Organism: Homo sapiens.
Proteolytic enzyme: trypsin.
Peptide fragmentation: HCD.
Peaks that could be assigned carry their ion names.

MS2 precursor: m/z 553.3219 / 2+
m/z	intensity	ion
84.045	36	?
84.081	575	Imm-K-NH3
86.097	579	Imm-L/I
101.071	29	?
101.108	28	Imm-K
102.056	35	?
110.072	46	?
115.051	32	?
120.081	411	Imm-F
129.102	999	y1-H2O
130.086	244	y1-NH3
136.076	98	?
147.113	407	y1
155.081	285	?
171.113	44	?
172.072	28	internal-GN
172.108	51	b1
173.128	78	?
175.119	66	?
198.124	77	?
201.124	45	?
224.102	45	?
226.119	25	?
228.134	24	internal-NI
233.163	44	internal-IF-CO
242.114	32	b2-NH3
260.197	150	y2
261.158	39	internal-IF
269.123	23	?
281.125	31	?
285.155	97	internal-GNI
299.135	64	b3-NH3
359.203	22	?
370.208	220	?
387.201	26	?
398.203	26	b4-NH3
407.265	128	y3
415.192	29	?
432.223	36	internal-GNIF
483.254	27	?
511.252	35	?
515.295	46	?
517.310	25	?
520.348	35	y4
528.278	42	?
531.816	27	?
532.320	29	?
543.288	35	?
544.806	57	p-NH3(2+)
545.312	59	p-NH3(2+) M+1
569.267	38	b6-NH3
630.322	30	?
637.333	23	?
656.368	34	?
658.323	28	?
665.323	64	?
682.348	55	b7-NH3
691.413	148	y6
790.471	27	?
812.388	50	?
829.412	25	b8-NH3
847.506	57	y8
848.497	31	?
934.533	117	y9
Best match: [Carbamyl]-KSGVGNIFIK (confidence 0.99)
Mods: carbamylation on the N-terminus
Formula: C50H84N14O14
Theoretical neutral mass: 1104.6291 Da
Share of listed intensity explained: 71%
Bonds covered: 7 of 9
Neutral mass: 1104.629 Da
Order not shown by the fragments: G3-V4, G5-N6